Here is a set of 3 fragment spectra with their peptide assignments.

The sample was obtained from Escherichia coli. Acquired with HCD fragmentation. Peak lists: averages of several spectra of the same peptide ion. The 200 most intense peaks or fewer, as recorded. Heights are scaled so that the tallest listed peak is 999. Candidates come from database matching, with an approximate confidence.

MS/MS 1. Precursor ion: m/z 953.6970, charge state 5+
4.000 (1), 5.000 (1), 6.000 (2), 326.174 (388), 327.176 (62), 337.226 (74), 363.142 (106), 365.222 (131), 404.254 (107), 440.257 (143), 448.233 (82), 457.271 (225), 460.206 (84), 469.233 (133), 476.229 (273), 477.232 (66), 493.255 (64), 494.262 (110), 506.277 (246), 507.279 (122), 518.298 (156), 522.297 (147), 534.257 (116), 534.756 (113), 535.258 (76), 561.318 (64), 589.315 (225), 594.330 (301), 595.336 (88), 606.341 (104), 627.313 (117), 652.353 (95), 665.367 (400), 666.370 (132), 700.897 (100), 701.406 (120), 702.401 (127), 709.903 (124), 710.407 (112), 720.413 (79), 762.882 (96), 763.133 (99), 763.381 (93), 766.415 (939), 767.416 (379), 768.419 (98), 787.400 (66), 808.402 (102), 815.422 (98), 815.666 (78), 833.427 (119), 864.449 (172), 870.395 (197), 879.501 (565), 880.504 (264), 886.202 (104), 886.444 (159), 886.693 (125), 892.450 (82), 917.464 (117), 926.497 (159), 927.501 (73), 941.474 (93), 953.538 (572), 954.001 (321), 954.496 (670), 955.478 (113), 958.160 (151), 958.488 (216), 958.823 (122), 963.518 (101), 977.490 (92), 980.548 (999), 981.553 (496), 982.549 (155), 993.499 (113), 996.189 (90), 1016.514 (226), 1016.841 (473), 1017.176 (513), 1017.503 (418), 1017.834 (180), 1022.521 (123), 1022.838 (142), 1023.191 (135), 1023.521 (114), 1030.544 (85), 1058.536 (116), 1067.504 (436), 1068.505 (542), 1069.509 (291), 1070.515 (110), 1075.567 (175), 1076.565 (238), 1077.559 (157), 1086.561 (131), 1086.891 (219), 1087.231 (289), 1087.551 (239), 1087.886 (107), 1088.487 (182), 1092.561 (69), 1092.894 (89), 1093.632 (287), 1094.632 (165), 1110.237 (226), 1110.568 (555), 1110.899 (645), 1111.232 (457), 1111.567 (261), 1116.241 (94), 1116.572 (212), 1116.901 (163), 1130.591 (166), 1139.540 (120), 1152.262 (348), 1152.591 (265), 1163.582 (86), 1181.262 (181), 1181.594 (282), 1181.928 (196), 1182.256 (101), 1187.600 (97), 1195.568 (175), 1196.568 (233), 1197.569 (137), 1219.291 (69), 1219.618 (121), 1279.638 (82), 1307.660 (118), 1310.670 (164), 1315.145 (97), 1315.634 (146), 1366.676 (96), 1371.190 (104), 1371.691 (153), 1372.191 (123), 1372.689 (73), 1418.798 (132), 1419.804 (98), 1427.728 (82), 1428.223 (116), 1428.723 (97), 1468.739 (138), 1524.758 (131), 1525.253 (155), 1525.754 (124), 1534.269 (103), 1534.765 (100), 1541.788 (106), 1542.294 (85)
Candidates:
* QHNLIIFADEIYDKILYDDAEHHSIAPLAPDLLTITFNGLSK: highly likely
Backbone bonds with an ion: 13 of 41
Peaks accounted for: 326.174 is internal-PDL | 327.176 is internal-PDL isotope | 363.142 is b3-NH3 | 404.254 is y4 | 440.257 is y8(2+) | 476.229 is b4-NH3 | 477.232 is b4-NH3 isotope | 493.255 is b4 | 494.262 is internal-PLAPD | 518.298 is y5 | 589.315 is b5-NH3 | 606.341 is b5 | 665.367 is y6 | 666.370 is y6 isotope | 700.897 is y13-H2O(2+) | 701.406 is y13-H2O(2+) isotope | 702.401 is b6-NH3 | 709.903 is y13(2+) | 710.407 is y13(2+) isotope | 766.415 is y7 | 767.416 is y7 isotope | 768.419 is y7 2nd isotope | 879.501 is y8 | 880.504 is y8 isotope | 886.444 is b22(3+) | 963.518 is y9-NH3 | 980.548 is y9 | 981.553 is y9 isotope | 982.549 is y9 2nd isotope | 1022.521 is b26(3+) | 1022.838 is b26(3+) isotope | 1092.561 is b28(3+) | 1092.894 is b28(3+) isotope | 1093.632 is y10 | 1094.632 is y10 isotope | 1116.241 is b29(3+) | 1116.572 is b29(3+) isotope | 1116.901 is b29(3+) 2nd isotope | 1187.600 is b20-NH3(2+) | 1418.798 is y13 | 1419.804 is y13 isotope | 1524.758 is b26-NH3(2+) | 1525.253 is b26-NH3(2+) isotope | 1525.754 is b26-NH3(2+) 2nd isotope

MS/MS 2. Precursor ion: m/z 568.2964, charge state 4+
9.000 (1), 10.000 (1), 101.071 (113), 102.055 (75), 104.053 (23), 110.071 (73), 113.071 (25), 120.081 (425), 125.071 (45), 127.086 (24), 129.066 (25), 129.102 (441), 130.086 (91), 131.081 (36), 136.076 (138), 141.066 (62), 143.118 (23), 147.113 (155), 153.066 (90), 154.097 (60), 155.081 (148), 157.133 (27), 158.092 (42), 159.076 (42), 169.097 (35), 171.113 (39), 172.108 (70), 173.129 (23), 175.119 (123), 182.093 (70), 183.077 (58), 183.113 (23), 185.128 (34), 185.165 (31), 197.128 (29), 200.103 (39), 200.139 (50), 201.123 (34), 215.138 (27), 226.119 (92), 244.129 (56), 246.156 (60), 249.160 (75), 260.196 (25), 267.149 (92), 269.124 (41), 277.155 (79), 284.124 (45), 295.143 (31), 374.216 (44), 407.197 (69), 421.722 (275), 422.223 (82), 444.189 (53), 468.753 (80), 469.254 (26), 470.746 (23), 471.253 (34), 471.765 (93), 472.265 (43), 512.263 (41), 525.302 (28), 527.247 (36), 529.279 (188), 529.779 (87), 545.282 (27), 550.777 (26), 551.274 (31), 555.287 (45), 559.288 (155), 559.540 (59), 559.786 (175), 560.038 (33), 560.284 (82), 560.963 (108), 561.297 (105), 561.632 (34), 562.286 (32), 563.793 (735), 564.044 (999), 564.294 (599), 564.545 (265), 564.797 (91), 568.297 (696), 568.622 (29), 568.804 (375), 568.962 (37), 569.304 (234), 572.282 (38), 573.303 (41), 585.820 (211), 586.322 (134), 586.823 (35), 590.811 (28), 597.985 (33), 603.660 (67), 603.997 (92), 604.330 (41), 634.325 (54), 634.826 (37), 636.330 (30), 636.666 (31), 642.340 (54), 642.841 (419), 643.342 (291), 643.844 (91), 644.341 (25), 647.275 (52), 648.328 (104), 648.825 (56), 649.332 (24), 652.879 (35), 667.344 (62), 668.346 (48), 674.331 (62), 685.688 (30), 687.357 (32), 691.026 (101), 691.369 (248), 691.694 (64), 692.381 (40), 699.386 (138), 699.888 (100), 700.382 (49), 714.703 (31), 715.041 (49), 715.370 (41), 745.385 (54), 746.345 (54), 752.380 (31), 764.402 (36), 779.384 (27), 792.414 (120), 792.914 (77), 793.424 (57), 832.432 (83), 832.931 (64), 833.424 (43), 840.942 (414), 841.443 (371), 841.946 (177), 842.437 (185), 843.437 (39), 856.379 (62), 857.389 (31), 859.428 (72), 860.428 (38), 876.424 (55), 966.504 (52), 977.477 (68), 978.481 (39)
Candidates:
* QAFN(deam)KPGELNIDRVNAQQAR: almost certain
Backbone bonds with an ion: 14 of 19
Peaks accounted for: 101.071 is a1 | 102.055 is imm(E) | 120.081 is imm(F) | 127.086 is internal-PG-CO | 155.081 is internal-PG | 158.092 is y1-NH3 | 172.108 is a2 | 175.119 is y1 | 182.093 is b2-H2O | 183.077 is b2-NH3 | 200.103 is b2 | 244.129 is internal-N(deam)K | 246.156 is y2 | 284.124 is internal-PGE | 374.216 is y3 | 444.189 is b4-H2O | 471.765 is y8(2+) | 472.265 is y8(2+) isotope | 529.279 is y9(2+) | 529.779 is y9(2+) isotope | 550.777 is b10(2+) | 551.274 is b10(2+) isotope | 560.963 is y15(3+) | 561.297 is y15(3+) isotope | 561.632 is y15(3+) 2nd isotope | 563.793 is precursor-H2O(4+) | 564.044 is precursor-NH3(4+) | 564.294 is precursor-NH3(4+) isotope | 564.545 is precursor-NH3(4+) 2nd isotope | 564.797 is precursor-NH3(4+) 3rd isotope | 568.297 is precursor(4+) | 572.282 is b5-H2O | 573.303 is y5 | 585.820 is y10(2+) | 586.322 is y10(2+) isotope | 586.823 is y10(2+) 2nd isotope | 603.660 is y16(3+) | 603.997 is y16(3+) isotope | 604.330 is y16(3+) 2nd isotope | 634.325 is y11-NH3(2+) | 634.826 is y11-NH3(2+) isotope | 642.841 is y11(2+) | 643.342 is y11(2+) isotope | 643.844 is y11(2+) 2nd isotope | 644.341 is y11(2+) 3rd isotope | 691.026 is y18(3+) | 691.369 is y18(3+) isotope | 691.694 is y18(3+) 2nd isotope | 699.386 is y12(2+) | 699.888 is y12(2+) isotope | 700.382 is y12(2+) 2nd isotope | 714.703 is y19(3+) | 715.041 is y19(3+) isotope | 715.370 is y19(3+) 2nd isotope | 792.414 is b14(2+) | 792.914 is b14(2+) isotope | 793.424 is b14(2+) 2nd isotope | 832.432 is y15-NH3(2+) | 832.931 is y15-NH3(2+) isotope | 833.424 is y15-NH3(2+) 2nd isotope | 840.942 is y15(2+) | 841.443 is y15(2+) isotope | 841.946 is y15(2+) 2nd isotope | 842.437 is y15(2+) 3rd isotope | 856.379 is b8-NH3 | 857.389 is b8-NH3 isotope

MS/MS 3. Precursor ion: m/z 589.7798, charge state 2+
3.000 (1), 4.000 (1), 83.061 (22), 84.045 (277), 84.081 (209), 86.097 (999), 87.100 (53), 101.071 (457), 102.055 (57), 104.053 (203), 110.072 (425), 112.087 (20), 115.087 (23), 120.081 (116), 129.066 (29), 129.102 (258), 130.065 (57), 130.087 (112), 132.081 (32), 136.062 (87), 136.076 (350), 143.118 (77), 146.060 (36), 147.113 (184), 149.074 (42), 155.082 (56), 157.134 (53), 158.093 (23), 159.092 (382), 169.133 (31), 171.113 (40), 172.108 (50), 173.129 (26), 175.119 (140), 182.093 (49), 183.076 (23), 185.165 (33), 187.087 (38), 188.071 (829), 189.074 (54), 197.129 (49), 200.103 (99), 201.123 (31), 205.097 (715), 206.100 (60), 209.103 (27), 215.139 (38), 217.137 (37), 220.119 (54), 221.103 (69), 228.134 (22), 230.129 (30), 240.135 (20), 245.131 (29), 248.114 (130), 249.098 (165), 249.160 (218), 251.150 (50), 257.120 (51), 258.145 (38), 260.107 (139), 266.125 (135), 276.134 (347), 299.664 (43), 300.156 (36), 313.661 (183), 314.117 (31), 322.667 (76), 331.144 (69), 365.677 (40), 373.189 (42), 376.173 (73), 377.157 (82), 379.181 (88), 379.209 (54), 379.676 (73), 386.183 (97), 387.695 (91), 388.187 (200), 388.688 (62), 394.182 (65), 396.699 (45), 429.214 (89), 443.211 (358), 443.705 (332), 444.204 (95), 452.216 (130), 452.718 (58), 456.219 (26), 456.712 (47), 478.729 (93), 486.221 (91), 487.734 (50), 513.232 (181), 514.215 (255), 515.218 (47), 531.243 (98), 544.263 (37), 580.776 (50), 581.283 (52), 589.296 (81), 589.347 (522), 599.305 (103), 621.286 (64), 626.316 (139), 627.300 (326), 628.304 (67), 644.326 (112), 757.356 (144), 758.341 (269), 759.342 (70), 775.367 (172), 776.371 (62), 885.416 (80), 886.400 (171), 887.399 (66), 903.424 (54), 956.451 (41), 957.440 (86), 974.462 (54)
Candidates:
* QHQHLMQAW: almost certain
Backbone bonds with an ion: 7 of 8
Peaks accounted for: 84.045 is imm(Q-NH3) | 86.097 is imm(L/I) | 87.100 is imm(L/I) isotope | 101.071 is a1 | 104.053 is imm(M) | 110.072 is imm(H) | 159.092 is imm(W) | 172.108 is internal-QA-CO | 187.087 is y1-H2O | 200.103 is internal-QA | 205.097 is y1 | 206.100 is y1 isotope | 217.137 is internal-LM-CO | 245.131 is internal-LM | 248.114 is b2-H2O | 249.098 is b2-NH3 | 251.150 is internal-HL | 257.120 is b4-H2O(2+) | 260.107 is internal-MQ | 266.125 is b2 | 276.134 is y2 | 313.661 is b5-H2O(2+) | 322.667 is b5(2+) | 331.144 is internal-MQA | 373.189 is internal-LMQ | 376.173 is b3-H2O | 377.157 is b3-NH3 | 379.181 is b6-H2O(2+) | 379.209 is internal-QHL | 379.676 is b6-NH3(2+) | 386.183 is y3-H2O | 388.187 is b6(2+) | 388.688 is b6(2+) isotope | 394.182 is b3 | 443.211 is b7-H2O(2+) | 443.705 is b7-NH3(2+) | 444.204 is b7-NH3(2+) isotope | 452.216 is b7(2+) | 452.718 is b7(2+) isotope | 478.729 is b8-H2O(2+) | 487.734 is b8(2+) | 513.232 is b4-H2O | 514.215 is b4-NH3 | 515.218 is b4-NH3 isotope | 531.243 is b4 | 580.776 is precursor-H2O(2+) | 581.283 is precursor-H2O(2+) isotope | 626.316 is b5-H2O | 627.300 is b5-NH3 | 628.304 is b5-NH3 isotope | 644.326 is b5 | 757.356 is b6-H2O | 758.341 is b6-NH3 | 759.342 is b6-NH3 isotope | 775.367 is b6 | 776.371 is b6 isotope | 885.416 is b7-H2O | 886.400 is b7-NH3 | 887.399 is b7-NH3 isotope | 903.424 is b7 | 956.451 is b8-H2O | 957.440 is b8-NH3 | 974.462 is b8